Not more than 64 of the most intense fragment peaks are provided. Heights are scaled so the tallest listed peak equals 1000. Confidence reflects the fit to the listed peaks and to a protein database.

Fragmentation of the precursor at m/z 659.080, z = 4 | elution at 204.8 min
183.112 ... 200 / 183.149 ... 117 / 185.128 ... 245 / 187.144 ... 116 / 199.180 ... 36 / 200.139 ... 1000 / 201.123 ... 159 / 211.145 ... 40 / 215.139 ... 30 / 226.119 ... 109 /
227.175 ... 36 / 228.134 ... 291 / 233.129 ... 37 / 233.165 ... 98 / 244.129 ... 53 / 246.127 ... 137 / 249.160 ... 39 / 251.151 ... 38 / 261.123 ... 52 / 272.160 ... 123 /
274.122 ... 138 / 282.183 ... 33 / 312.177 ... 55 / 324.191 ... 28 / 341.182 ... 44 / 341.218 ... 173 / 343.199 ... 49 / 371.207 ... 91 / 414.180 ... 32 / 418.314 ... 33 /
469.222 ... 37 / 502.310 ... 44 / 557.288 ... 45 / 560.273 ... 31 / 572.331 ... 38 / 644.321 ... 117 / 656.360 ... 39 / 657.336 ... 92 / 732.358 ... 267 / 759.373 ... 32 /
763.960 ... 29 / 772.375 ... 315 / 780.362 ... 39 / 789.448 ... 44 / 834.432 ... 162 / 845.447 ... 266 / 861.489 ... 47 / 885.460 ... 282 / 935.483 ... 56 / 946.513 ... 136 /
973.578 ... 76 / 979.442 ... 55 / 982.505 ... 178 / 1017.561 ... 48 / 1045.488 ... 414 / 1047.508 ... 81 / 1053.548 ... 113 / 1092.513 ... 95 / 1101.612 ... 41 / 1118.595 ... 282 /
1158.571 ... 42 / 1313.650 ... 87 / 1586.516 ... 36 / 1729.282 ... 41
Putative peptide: NLLALDKDSFSDPYAHIC[+57.0215]FLHR selected as M+1
Est. probability: 90%
Elemental formula: C119H178N32O34S
Monoisotopic mass: 2631.2904 Da
Intensity explained: 52%
Bond coverage: 9 of 21
Protein match: Myoferlin (MYOF, Q9NZM1)
Organism: Homo sapiens
Neutral mass: 2632.291 Da (M+1 peak)
Peak identities: internal LA 185.128 | internal LL-CO 199.180 | a2 200.139 | internal LL 227.175 | b2 228.134 | internal PY-CO 233.129 | internal DK 244.129 | internal IC[+57.0215]-CO 246.127 | internal HI 251.151 | internal PY 261.123 | internal IC[+57.0215] 274.122 | y2 312.177 | b3-NH3 324.191 | b3 341.218 | internal PYAH 469.222 | y4 572.331 | y10++ 657.336 | y5 732.358 | y6 845.447 | y7 982.505 | y17-H2O++ 1045.488 | y8 1053.548 | y10 1313.650

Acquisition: The sample was taken from Homo sapiens. Conditions of this sample: material: ectopic endometriotic stromal cells; method: SILAC spike-in standard, Q Exactive LC-MS/MS. The protein sample was treated with trypsin for digestion. Fragmentation technique: HCD.